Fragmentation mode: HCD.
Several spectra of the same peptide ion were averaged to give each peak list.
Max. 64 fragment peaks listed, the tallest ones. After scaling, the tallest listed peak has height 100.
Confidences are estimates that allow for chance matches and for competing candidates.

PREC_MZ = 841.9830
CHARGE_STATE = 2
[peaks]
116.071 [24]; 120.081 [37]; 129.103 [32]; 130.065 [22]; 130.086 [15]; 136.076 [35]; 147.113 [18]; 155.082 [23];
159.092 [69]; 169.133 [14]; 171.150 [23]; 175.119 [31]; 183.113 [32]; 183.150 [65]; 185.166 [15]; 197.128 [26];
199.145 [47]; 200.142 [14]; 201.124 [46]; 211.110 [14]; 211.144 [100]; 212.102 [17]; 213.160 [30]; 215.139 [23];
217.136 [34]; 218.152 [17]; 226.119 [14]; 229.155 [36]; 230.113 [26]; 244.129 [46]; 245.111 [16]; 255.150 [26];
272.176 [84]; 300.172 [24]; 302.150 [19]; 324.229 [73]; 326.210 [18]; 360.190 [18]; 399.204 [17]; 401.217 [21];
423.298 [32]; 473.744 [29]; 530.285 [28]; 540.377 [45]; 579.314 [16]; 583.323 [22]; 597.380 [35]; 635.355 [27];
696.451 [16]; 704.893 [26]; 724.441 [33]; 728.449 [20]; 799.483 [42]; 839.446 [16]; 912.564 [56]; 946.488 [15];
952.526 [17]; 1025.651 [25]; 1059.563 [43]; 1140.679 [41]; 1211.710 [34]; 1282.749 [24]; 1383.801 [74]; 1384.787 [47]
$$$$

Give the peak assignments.
159.092 [imm W]; 175.119 [y1]; 226.119 [TAA-H2O internal]; 244.129 [TAA internal]; 272.176 [a2]; 300.172 [b2]; 399.204 [AQQA internal]; 401.217 [b3]; 728.449 [y6]; 799.483 [y7]; 912.564 [y8]; 1025.651 [y9]; 1140.679 [y10]; 1211.710 [y11]; 1282.749 [y12]; 1383.801 [y13]; 1384.787 [y13 iso1]

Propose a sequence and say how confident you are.
  WITAADILAQQALLR (99%)

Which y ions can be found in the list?
y1, y6, y7, y8, y9, y10, y11, y12 and y13.

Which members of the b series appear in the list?
b2 and b3.